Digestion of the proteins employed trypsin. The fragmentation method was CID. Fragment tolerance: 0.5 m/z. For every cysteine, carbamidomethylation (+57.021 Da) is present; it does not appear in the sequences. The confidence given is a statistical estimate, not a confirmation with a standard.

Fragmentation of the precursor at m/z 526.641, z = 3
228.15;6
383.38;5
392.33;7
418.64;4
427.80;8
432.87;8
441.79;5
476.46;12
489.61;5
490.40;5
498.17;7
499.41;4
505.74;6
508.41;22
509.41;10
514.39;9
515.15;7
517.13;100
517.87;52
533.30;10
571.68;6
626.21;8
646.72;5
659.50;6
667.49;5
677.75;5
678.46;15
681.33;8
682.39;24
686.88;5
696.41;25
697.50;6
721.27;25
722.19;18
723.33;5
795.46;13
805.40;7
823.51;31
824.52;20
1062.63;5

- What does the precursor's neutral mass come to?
  1576.901 Da. Working: subtract the proton mass 1.00728 from the m/z, then multiply by 3.

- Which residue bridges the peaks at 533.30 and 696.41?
  A difference of 163.11 is observed; it matches tyrosine (Y), residue mass 163.06.

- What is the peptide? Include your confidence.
  K[+8.0142]SGK[+8.0142]VPAVVYGYGTK[+8.0142]
Probability: 99%

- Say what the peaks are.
  476.46 = y4, 533.30 = y5, 696.41 = y6, 795.46 = y7, 1062.63 = y10, 721.27 = y14(2+), 392.33 = b8(2+), 667.49 = b7-NH3, 383.38 = b8-H2O(2+), 432.87 = b9-H2O(2+), 514.39 = b10-H2O(2+), 697.50 = y6 isotope

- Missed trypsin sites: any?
  Zero.

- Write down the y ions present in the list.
  y4, y5, y6, y7, y10 and y14.

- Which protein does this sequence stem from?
  Large ribosomal subunit protein bL25 (rplY, Q99WA2), residues 23 to 37.

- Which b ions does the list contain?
  b8.